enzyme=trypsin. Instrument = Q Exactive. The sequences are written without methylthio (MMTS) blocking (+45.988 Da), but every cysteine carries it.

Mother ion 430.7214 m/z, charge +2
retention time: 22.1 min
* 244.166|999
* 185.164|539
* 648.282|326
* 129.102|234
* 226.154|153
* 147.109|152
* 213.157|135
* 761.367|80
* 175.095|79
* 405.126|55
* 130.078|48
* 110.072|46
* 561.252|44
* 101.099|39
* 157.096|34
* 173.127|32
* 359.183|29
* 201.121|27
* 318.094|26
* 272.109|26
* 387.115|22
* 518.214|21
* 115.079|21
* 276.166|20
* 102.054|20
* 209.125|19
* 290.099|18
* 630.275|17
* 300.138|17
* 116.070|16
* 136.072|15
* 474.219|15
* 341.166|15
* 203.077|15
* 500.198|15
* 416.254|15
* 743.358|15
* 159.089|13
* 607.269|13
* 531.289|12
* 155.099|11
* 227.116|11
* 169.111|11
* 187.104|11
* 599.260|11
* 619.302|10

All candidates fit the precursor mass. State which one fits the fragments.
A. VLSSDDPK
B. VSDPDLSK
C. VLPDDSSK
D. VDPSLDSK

Option: A; peptide: VLSSDDPK.

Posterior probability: 99%
Peaks accounted for:
129.102 y1-H2O
173.127 internal-LS-CO
185.164 a2
201.121 internal-LS
213.157 b2
226.154 y2-H2O
244.166 y2
290.099 internal-SSD
318.094 internal-SDD
405.126 internal-SSDD
474.219 y4
561.252 y5
630.275 y6-H2O
648.282 y6
743.358 y7-H2O
761.367 y7